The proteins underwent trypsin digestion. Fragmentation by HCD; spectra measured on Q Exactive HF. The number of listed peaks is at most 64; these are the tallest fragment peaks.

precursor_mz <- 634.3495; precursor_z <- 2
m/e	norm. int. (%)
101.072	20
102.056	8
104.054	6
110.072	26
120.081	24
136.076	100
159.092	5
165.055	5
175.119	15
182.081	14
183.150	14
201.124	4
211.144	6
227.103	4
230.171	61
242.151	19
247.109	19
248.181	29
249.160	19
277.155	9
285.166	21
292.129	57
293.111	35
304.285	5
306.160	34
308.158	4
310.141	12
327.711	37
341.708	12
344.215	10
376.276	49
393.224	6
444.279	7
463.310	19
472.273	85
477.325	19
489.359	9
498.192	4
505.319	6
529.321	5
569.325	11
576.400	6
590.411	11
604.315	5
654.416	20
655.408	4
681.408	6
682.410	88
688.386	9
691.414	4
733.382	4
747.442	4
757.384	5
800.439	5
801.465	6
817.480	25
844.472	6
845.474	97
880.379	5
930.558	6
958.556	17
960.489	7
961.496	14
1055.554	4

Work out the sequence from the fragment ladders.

The precursor at m/z 634.3495, charge 2+, has a neutral mass of 1266.684 Da.

The b-ion series, read from the N-terminus, with a start of 1.007 (one proton):
b1 344.215: +343.208 = N with the terminal +229.16
b2 472.273: +128.058 = Q
b3 569.325: +97.052 = P
b4 682.410: +113.085 = L/I
b5 845.474: +163.064 = Y
b6 958.556: +113.082 = L/I
Mass difference, last b ion to MH+ minus H2O: 291.13 = a gap (could be Q + Y, in either order)

Sequence with mass gaps: [TMT6plex]-NQPLYL[291.13]. L stands for leucine or isoleucine, which have the same mass.

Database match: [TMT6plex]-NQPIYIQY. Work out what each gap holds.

291.13: QY, 291.122 by calculation
Total: 1266.681 Da calculated, 1266.684 Da from the precursor.

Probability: 99%
Fragment annotation: imm Q (101.072) | imm Y (136.076) | y1 (182.081) | tag ion (230.171) | y2-H2O (292.129) | y2-NH3 (293.111) | y2 (310.141) | b1 (344.215) | a2 (444.279) | b2 (472.273) | b3 (569.325) | a4 (654.416) | b4 (682.410) | a5 (817.480) | b5 (845.474) | a6 (930.558) | b6 (958.556)